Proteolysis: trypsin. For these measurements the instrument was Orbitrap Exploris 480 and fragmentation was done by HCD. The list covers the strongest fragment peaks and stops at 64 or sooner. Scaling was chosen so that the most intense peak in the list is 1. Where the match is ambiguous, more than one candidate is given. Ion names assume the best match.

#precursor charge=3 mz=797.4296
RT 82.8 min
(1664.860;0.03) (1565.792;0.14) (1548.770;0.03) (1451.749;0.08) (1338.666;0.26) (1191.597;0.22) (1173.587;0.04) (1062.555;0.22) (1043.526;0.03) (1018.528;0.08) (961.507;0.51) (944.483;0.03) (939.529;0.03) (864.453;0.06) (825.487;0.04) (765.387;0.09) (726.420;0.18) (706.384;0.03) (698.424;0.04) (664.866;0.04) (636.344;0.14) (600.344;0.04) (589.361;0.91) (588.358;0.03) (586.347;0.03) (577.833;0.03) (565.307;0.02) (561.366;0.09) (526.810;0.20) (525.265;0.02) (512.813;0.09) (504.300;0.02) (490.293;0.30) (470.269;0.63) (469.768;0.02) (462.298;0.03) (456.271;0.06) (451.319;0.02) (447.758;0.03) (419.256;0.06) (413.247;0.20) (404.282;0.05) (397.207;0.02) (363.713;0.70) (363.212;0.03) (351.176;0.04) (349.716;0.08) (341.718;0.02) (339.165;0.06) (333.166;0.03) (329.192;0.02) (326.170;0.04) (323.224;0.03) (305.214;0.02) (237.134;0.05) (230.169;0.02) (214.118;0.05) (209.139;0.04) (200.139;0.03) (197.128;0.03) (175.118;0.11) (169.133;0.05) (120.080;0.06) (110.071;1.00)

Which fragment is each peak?
- 175.118: y1
- 565.307: y4
- 636.344: y5
- 765.387: y6
- 864.453: y7
- 961.507: y8
- 1062.555: y9
- 1191.597: y10
- 1338.666: y11
- 1451.749: y12
- 1565.792: y13
- 1664.860: y14
- 419.256: b1
- 490.293: b2
- 589.361: b3
- 726.420: b4
- 363.713: b4^2+
- 825.487: b5
- 413.247: b5^2+
- 939.529: b6
- 470.269: b6^2+
- 526.810: b7^2+
- 600.344: b8^2+
- 664.866: b9^2+
- 944.483: y8-NH3
- 1173.587: y10-H2O
- 1548.770: y13-NH3
- 706.384: b10-H2O^2+
- 462.298: a2
- 561.366: a3
- 698.424: a4
- 169.133: int. PV-CO
- 197.128: int. PV
- 209.139: int. VH-CO
- 214.118: int. VN
- 237.134: int. VH
- 326.170: int. PVE
- 351.176: int. HVN
- 397.207: int. PVEA
- 525.265: int. PVEAQ
- 110.071: Imm-H
- 120.080: Imm-F
- 305.214: whole tag

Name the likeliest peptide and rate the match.
[+304.2071]-NAVHVNLFETPVEAQYVR
Certainty: 0.99
Could also be: none close

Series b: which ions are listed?
b1, b2, b3, b4, b5, b6, b7, b8 and b9.

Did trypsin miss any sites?
None.